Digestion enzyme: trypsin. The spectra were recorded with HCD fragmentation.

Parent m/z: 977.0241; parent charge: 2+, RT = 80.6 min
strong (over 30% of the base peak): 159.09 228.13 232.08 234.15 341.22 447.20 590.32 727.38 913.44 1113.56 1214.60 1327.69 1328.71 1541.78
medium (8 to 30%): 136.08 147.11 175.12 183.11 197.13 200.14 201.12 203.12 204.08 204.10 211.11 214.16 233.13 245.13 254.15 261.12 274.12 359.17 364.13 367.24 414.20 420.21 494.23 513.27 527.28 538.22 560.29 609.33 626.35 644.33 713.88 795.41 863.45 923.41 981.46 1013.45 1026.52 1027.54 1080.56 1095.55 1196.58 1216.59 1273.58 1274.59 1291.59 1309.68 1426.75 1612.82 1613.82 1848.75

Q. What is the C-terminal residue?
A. Lysine (K).

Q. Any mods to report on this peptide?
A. No, none.

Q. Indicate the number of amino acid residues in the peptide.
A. The peptide has 19 residues.

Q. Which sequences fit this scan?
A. LNLADVLTSLGEHGIADSK (confidence 0.99)

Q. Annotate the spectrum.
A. 147.11 -> y1, 183.11 -> int SL-H2O, 200.14 -> a2, 201.12 -> int SL, 211.11 -> b2-NH3, 228.13 -> b2, 234.15 -> y2, 341.22 -> b3, 414.20 -> int NLAD, 420.21 -> y4, 527.28 -> b5, 590.32 -> y6, 609.33 -> b6-NH3, 626.35 -> b6, 713.88 -> y14(2+), 727.38 -> y7, 863.45 -> y17(2+), 913.44 -> y9, 1026.52 -> y10, 1095.55 -> y11-H2O, 1113.56 -> y11, 1196.58 -> y12-H2O, 1214.60 -> y12, 1309.68 -> y13-H2O, 1327.69 -> y13, 1426.75 -> y14, 1541.78 -> y15, 1612.82 -> y16, 1613.82 -> y16+i

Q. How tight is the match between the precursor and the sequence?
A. The computed m/z is 977.0180; the error is therefore +6.2 ppm.

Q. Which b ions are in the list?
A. b2, b3, b5 and b6.